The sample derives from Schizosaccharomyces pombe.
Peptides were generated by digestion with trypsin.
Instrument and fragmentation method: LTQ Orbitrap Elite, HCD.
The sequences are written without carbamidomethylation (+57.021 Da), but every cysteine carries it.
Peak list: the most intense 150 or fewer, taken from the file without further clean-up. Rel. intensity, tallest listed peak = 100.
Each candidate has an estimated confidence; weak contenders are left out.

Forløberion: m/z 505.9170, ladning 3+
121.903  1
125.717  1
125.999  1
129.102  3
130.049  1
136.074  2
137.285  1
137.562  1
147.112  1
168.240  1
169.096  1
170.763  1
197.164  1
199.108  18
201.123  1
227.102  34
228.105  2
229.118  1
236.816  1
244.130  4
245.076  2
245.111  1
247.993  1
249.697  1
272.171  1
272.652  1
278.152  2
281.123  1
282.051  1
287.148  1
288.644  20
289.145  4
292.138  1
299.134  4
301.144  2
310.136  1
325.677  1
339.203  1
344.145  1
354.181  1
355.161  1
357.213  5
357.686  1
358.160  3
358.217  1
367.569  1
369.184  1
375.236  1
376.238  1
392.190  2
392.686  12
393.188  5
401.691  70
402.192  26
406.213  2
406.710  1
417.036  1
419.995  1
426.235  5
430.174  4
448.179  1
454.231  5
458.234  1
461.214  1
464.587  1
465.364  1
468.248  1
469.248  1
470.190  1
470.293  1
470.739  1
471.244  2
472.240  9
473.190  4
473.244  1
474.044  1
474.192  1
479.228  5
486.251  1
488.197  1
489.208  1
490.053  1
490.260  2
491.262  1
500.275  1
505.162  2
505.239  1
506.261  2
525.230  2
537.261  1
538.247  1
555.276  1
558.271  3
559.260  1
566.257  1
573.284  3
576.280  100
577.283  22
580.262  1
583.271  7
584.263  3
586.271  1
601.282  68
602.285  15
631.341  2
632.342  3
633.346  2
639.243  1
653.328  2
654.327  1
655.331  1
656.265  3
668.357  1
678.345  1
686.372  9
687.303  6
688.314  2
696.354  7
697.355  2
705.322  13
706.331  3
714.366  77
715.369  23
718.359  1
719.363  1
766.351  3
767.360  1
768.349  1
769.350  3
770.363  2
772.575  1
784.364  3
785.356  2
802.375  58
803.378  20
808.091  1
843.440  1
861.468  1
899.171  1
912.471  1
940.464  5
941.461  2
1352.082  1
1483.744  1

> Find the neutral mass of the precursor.
First m/z − 1.00728, then × 3: 1514.729 Da.

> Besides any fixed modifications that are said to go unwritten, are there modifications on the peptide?
No, none to report.

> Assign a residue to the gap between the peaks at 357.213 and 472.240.
They sit 115.027 apart, and that matches aspartate (D) (residue mass 115.027).

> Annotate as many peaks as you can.
y5+ 576.280, b6+ 714.366, y7++ 401.691, b5+ 601.282, y7+ 802.375, b2-NH3+ 227.102, y7++ M+1 402.192, b6+ M+1 715.369, y5+ M+1 577.283, y7+ M+1 803.378, y5++ 288.644, b5+ M+1 602.285, y6+ 705.322, y7-H2O++ 392.686, a6+ 686.372, b4+ 472.240, b5-H2O+ 583.271, b6-H2O+ 696.354, y4+ 479.228, b3+ 357.213, b8+ 940.464, y7-H2O++ M+1 393.188, b4-H2O+ 454.231, internal PSN 299.134, y5++ M+1 289.145, b2+ 244.130, internal PSNM 430.174, internal DIDE 473.190, y6+ M+1 706.331, y1-H2O+ 129.102, internal IDE 358.160, y7-H2O+ 784.364, y5-H2O+ 558.271, a5+ 573.284, b6-H2O+ M+1 697.355, b7++ 406.213, b2-NH3+ M+1 228.105, y7-NH3+ 785.356, b5++ 301.144, internal DE 245.076, y2+ 278.152, internal PEPSN 525.230, internal IDEL 471.244, b8+ M+1 941.461, y8++ 458.234, y1+ 147.112, internal DI 229.118, b3-H2O+ 339.203, b4+ M+1 473.244, internal PSN-H2O 281.123, b5-H2O++ 292.138, b8++ 470.739, internal DID 344.145, b7++ M+1 406.710, y10++ 580.262, y4-H2O+ 461.214, b6++ 357.686, a8+ 912.471, internal DIDE M+1 474.192, b3+ M+1 358.217, internal DI-CO 201.123

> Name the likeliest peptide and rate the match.
- KDIDELPEPSNMK, probability 0.99